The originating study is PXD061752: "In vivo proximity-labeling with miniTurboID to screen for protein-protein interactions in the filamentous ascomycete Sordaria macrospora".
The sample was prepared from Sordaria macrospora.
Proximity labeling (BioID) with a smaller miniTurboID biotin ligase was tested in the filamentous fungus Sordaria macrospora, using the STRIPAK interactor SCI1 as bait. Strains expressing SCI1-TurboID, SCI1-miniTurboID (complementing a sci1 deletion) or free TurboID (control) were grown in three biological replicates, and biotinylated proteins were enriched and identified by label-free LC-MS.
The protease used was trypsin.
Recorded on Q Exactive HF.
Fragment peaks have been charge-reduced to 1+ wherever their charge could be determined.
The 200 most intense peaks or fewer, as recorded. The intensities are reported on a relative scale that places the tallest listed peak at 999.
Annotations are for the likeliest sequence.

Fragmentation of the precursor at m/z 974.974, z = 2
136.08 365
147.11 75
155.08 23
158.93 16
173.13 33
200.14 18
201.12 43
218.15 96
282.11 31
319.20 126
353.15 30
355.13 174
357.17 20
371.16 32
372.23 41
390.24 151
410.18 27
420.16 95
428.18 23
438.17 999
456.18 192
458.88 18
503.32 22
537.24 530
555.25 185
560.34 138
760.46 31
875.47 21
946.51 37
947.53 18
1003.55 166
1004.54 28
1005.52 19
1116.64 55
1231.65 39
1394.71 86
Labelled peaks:
m/z 147.11: y1
m/z 218.15: y2
m/z 319.20: y3
m/z 390.24: y4
m/z 503.32: y5
m/z 560.34: y6
m/z 760.46: y8
m/z 875.47: y9
m/z 946.51: y10
m/z 1003.55: y11
m/z 1116.64: y12
m/z 1231.65: y13
m/z 1394.71: y14
m/z 355.13: b2
m/z 456.18: b3
m/z 555.25: b4
m/z 200.14: y2-H2O
m/z 201.12: y2-NH3
m/z 372.23: y4-H2O
m/z 438.17: b3-H2O
m/z 537.24: b4-H2O
m/z 428.18: a3
m/z 136.08: immonium Y
Interpretation: [+27.9949]-YYTVYDLGADTVGIATAK (prob. 0.90)
Molecular formula: C89H133N19O30; Calculated monoisotopic mass: 1947.9466 Da; Explained intensity: 90%; Bond coverage: 15 of 17; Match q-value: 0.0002; Source protein: Peptidase A1 domain-containing protein (SMACR_03712, A0A8S8ZYK3); Residues: 378-395; Residues the ladder does not order: Y1-Y2, T11-V12